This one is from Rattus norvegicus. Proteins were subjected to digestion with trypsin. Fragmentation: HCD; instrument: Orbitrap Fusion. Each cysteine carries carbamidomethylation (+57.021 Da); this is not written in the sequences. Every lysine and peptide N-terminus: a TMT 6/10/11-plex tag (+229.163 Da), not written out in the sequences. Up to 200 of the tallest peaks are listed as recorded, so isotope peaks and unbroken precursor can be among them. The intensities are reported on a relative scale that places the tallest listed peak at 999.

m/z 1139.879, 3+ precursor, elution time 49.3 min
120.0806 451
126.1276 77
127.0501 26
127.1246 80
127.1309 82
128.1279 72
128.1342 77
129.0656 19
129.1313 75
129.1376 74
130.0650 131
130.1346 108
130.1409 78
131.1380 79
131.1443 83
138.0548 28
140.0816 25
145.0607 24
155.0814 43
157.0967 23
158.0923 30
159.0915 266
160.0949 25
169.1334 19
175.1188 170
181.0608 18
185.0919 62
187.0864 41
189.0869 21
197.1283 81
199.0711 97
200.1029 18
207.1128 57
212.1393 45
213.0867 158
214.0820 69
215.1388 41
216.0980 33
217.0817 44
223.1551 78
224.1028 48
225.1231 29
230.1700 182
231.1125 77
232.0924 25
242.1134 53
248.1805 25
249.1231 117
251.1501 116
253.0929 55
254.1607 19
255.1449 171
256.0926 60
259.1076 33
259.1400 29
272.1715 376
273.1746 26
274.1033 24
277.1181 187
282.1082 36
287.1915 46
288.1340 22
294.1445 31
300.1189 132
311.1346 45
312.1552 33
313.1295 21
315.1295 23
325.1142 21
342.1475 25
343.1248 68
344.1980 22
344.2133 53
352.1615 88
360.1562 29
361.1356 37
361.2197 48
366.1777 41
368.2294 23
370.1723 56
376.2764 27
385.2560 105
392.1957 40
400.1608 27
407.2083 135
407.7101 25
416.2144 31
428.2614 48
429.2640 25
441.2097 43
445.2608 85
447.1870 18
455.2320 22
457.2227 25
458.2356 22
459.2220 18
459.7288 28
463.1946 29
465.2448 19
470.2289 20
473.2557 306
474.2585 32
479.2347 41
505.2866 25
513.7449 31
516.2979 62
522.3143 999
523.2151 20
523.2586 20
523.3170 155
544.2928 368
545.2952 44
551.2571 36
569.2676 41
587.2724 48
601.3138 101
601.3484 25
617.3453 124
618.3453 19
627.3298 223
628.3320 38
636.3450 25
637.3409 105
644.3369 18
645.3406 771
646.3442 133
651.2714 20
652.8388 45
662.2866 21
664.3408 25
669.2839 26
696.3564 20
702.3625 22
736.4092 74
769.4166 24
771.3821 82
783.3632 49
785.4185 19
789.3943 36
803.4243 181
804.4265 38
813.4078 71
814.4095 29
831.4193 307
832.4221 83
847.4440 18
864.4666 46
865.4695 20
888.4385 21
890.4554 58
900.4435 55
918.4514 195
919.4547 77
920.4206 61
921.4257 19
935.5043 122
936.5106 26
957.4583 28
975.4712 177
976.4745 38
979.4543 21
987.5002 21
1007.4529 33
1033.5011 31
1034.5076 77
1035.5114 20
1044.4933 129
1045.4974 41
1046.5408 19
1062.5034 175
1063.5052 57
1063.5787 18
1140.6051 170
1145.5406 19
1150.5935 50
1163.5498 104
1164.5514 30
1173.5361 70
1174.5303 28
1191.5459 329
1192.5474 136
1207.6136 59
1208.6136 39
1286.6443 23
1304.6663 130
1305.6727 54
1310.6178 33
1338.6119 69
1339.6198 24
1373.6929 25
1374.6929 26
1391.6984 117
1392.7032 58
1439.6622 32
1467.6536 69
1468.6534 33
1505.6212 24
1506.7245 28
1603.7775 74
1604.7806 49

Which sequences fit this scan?
GGEATWSGSEFEISFPDSPGSQAQVDHLPR [0.99]

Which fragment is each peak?
y4 (522.3143); b5 (645.3406); imm F (120.0806); y2 (272.1715); b4 (544.2928); b10 (1191.5459); b6 (831.4193); b3 (473.2557); imm W (159.0915); b5-H2O (627.3298); b7 (918.4514); internal EF (277.1181); intact tag (230.1700); a6 (803.4243); b8 (975.4712); b9 (1062.5034); y2-NH3 (255.1449); y1 (175.1188); internal PD (213.0867); y4 isotope (523.3170); b10 isotope (1192.5474); b5 isotope (646.3442); internal PDS (300.1189); y12 (1304.6663); b9-H2O (1044.4933); a5 (617.3453); y8 (935.5043); y13 (1391.6984); internal EF-CO (249.1231); internal HL (251.1501); reporter (130.1346); y5 (637.3409); y3 (385.2560); a10 (1163.5498); internal SE-H2O (199.0711); internal VDH (352.1615); a3 (445.2608); reporter (131.1443); b6 isotope (832.4221); reporter (127.1309); reporter (127.1246); reporter (131.1380); reporter (130.1409); internal HL-CO (223.1551); reporter (128.1342); reporter (126.1276); b7 isotope (919.4547); a9 (1034.5076); reporter (129.1313); reporter (129.1376); y6 (736.4092); y15 (1603.7775); reporter (128.1279); b6-H2O (813.4078); b10-H2O (1173.5361); b12 (1467.6536); internal SGS-H2O (214.0820); b11 (1338.6119); a4 (516.2979); internal SP (185.0919); internal GSE-H2O (256.0926); y11 (1207.6136); y13 isotope (1392.7032); a7 (890.4554); b9 isotope (1063.5052); internal PGSQ (370.1723); internal DH (253.0929); b7-H2O (900.4435); y12 isotope (1305.6727); internal SPG (242.1134); b2 (344.2133); y10 (1150.5935); y15 isotope (1604.7806); internal SPG-H2O (224.1028); y7 (864.4666); b1 (287.1915); y12²⁺ (652.8388); b4 isotope (545.2952); internal SE (217.0817); internal PGSQA (441.2097); internal PG (155.0814); b9-H2O isotope (1045.4974); internal DHL (366.1777); internal PGSQAQ (569.2676); y11 isotope (1208.6136); a6 isotope (804.4265); b5-H2O isotope (628.3320); b8 isotope (976.4745); internal SGSE (361.1356); internal PDS-H2O (282.1082); b12 isotope (1468.6534); a11 (1310.6178); internal SQ (216.0980); internal EF-H2O (259.1076); a12 (1439.6622); b3 isotope (474.2585); a10 isotope (1164.5514); y1-NH3 (158.0923); b6-H2O isotope (814.4095); internal FPD (360.1562); b8-H2O (957.4583); b10-H2O isotope (1174.5303); y14 (1506.7245); y2 isotope (273.1746); internal SG-H2O (127.0501); y13-H2O isotope (1374.6929); y8 isotope (936.5106); y4-NH3 (505.2866); y13-H2O (1373.6929); imm W isotope (160.0949); internal SGS (232.0924); internal SG (145.0607); b11 isotope (1339.6198); internal GSE (274.1033); internal SP-CO (157.0967); y3-NH3 (368.2294); internal TW (288.1340); internal SE-CO (189.0869); y13²⁺ (696.3564); y7 isotope (865.4695); a9 isotope (1035.5114); internal VDHL (465.2448); a5 isotope (618.3453); y2-H2O (254.1607); y9-NH3 (1046.5408); internal QA (200.1029); internal SFPD (447.1870); y7-NH3 (847.4440)

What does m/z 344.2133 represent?
The annotation at m/z 344.2133 is b2, which stands for the first 2 residues (GG), charge 1+.

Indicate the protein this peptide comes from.
Golgi reassembly-stacking protein 1 (Gorasp1, O35254), residues 359 to 388 (shared; other genes: 1).

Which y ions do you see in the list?
y1, y2, y3, y4, y5, y6, y7, y8, y10, y11, y12, y13, y14 and y15.

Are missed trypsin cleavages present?
No.